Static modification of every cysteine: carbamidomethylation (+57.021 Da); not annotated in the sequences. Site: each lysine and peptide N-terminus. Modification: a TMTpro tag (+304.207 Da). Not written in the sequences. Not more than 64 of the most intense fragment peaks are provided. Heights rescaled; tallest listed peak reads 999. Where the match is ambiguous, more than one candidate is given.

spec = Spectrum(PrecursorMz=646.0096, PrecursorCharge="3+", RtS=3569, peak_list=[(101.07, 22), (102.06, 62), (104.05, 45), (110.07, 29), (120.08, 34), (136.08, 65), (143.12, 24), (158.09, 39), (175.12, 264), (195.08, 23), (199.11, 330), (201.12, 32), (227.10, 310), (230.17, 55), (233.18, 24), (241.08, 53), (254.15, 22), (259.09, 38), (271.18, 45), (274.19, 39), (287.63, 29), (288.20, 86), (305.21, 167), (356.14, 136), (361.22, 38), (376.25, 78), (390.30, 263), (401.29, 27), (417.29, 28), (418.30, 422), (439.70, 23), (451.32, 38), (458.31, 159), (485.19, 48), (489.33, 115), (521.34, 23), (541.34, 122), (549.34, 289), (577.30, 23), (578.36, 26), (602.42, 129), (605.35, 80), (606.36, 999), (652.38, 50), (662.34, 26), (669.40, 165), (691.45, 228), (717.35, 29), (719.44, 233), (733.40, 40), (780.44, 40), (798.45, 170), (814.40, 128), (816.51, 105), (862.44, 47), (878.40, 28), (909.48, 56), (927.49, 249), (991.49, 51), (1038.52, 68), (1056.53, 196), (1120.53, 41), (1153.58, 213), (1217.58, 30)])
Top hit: IMGIPEEEQM(ox)GLLR
Estimated confidence: 0.99
Other possibilities: nothing close
PTMs: oxidation on M10
Chemical formula: C77[13C]7H143N19[15N]2O26S2
Theoretical neutral mass: 1935.0130 Da
Bond coverage: 12 of 13
Source protein: Myosin-9 (MYH9, P35579)
Position in protein: 328-341
Organism: Homo sapiens
Stretches of unproven order: Q9-M10
Fragment annotation:
mz,ion
606.36,b3
418.30,b1
199.11,int PE-28
227.10,int PE
549.34,b2
175.12,y1
390.30,a1
927.49,y8-64
719.44,b4
691.45,a4
1153.58,y10-64
1056.53,y9-64
798.45,y7-64
305.21,whole tag
669.40,y6-64
458.31,y4
356.14,int PEE
541.34,y5-64
288.20,y2
102.06,imm. E
241.08,int EE-18
991.49,y8
485.19,int PEEE
862.44,y7
271.18,y2-17
104.05,imm. M
1120.53,y9
733.40,y6
158.09,y1-17
259.09,int EE
1217.58,y10
401.29,y3
578.36,a3
521.34,a2
101.07,imm. Q
Looks chimeric with: AILVDLEPGTM(ox)DSVR, 3+, precursor 646.02. Ions: y2 274.19, y3 361.22, b2 489.33, b3 602.42, b5 816.51, y8 878.40

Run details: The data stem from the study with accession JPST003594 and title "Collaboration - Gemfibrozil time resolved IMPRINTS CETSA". The material is from Homo sapiens. Time-resolved IMPRINTS-CETSA (thermal shift proteomics) study of PC3 prostate cancer cells treated with 1 mM gemfibrozil, to find proteins whose thermal stability changes over time after treatment. DMSO control and four treatment times (30 min, 2 h, 6 h, 12 h) in three biological replicates were TMT16-multiplexed per heating temperature and fractionated before LC-MS. Sample details: strain: PC3; fraction: 8. Protein digestion was performed with trypsin. MS2 spectra: HCD, acquired on Q Exactive.